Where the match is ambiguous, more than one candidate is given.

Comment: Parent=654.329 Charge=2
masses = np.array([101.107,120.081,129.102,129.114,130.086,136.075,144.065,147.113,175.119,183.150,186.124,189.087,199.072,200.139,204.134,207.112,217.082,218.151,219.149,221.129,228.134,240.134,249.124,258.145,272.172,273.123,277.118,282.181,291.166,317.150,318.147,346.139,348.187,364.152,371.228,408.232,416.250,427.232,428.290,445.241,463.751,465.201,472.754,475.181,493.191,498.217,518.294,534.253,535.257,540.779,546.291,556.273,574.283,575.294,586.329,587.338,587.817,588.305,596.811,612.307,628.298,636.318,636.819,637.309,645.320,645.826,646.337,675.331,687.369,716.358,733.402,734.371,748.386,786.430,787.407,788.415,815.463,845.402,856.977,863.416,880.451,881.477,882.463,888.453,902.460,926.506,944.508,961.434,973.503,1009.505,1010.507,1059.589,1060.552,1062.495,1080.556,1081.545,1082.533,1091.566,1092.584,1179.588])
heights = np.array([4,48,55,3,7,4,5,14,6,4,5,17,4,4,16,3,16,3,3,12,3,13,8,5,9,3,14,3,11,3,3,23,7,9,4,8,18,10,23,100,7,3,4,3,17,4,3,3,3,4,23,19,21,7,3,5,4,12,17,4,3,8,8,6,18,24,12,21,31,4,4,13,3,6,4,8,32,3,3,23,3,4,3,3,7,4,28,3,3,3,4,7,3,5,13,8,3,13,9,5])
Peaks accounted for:
y1 147.113
y2 204.134
y3 291.166
y4 348.187
y5 445.241
y6 574.283
y7 687.369
y8 815.463
y8++ 408.232
y9 944.508
y9++ 472.754
y10 1091.566
y10++ 546.291
y11++ 596.811
b2 217.082
b3 364.152
b4 493.191
b6 734.371
b7 863.416
y1-H2O 129.102
y1-NH3 130.086
y2-H2O 186.124
y5-H2O 427.232
y6-H2O 556.273
y9-H2O++ 463.751
y11-NH3++ 588.305
b2-H2O 199.072
b3-H2O 346.139
b4-H2O 475.181
b6-H2O 716.358
b7-H2O 845.402
a2 189.087
a4 465.201
prec-H2O++ 645.320
int. TF-CO 221.129
int. EK-H2O 240.134
int. TF 249.124
int. EK 258.145
int. FE 277.118
int. EKI 371.228
int. FEKI 518.294
imm K 101.107
imm F 120.081
prec-H2O++ isotope 645.826
Top hit: DTFEKIEPGSGK [high]
Modifications: none
Protein match: Phytoene desaturase (Celly_0458, F0R9H1)
Location: 108-119
Organism: Cellulophaga lytica
Looks chimeric with: FKKPIVSTSANLSGDPTAK (3+, m/z 654.36): y2 218.151, y4 416.250, y7 675.331, y8 788.415, y9 902.460

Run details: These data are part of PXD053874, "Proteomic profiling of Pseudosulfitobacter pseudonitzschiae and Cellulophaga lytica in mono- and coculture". Species listed for the study: Cellulophaga lytica and Pseudosulfitobacter pseudonitzschiae. Experimental condition: material: cells from agar colonies; medium: RMAR agar (1.2% agar). Enzyme: trypsin. Instrument: Orbitrap Exploris 480, HCD.